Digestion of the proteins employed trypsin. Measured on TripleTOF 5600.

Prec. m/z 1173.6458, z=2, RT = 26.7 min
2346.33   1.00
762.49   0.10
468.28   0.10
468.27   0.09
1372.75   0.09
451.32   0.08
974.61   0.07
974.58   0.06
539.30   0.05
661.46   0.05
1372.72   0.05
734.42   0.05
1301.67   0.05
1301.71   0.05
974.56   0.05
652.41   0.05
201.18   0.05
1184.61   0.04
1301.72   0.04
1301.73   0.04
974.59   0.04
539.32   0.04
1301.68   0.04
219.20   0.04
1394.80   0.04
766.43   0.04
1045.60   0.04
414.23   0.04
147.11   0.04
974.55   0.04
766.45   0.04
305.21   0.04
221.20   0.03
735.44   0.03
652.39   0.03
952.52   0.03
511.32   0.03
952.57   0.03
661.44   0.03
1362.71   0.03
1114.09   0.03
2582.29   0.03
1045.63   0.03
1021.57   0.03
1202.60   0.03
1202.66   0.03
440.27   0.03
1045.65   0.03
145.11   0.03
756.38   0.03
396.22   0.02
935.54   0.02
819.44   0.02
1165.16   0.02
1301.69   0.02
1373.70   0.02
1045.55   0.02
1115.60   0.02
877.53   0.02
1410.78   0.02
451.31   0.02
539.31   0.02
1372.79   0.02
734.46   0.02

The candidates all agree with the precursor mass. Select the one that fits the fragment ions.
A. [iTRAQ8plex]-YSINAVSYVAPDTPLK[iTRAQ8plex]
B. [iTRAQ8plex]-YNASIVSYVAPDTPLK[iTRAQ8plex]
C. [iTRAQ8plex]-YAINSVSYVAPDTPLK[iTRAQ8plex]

It's C: [iTRAQ8plex]-YAINSVSYVAPDTPLK[iTRAQ8plex]. Totals of matched b and y ions: 11 for A, 11 for B and 14 for C.

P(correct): 99%
What each peak is:
  2346.33 precursor
  762.49 y4
  468.28 b1
  1372.75 b10
  661.46 y3
  1301.71 b9
  652.41 b3
  1184.61 b8-H2O
  974.59 y6
  539.32 b2
  1394.80 y10
  766.43 b4
  414.23 int INSV
  511.32 a2
  1045.63 y7
  1021.57 b7-H2O
  1202.66 b8
  440.27 a1
  935.54 b6-NH3
  1165.16 precursor-NH3²⁺
  877.53 y5
  451.31 y1